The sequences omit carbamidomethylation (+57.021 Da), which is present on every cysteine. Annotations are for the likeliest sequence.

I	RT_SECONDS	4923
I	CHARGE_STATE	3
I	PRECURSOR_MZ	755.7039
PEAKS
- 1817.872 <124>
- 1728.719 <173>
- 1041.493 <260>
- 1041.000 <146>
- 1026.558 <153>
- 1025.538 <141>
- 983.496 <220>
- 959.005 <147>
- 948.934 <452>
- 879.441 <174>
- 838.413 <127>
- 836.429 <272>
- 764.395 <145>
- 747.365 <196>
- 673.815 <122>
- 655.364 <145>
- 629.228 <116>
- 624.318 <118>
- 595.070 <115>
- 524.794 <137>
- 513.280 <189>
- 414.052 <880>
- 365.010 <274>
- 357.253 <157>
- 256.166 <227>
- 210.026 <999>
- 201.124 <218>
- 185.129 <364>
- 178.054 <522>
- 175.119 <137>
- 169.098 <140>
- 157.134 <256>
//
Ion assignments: 175.119 is y1 +R, 764.395 is y6, 879.441 is y7 +D, 948.934 is y16 2+, 1041.000 is y18 2+ +AI, 185.129 is b2 +IA, 256.166 is b3 +A, 157.134 is a2, 1041.493 is y18 2+ isotope
Possible identities:
- IAAICNDANVEKSDQQFVSR - 90%
Calculated mass: 2264.0855 Da; Bond coverage: 6 of 19

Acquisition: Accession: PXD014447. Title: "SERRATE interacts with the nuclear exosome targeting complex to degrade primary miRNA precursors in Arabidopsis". The sample was obtained from Arabidopsis thaliana. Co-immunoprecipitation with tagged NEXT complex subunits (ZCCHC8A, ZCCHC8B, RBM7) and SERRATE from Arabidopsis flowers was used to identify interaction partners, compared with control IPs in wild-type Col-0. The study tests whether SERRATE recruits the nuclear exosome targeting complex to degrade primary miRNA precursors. The digestion used trypsin. MS used: Q Exactive.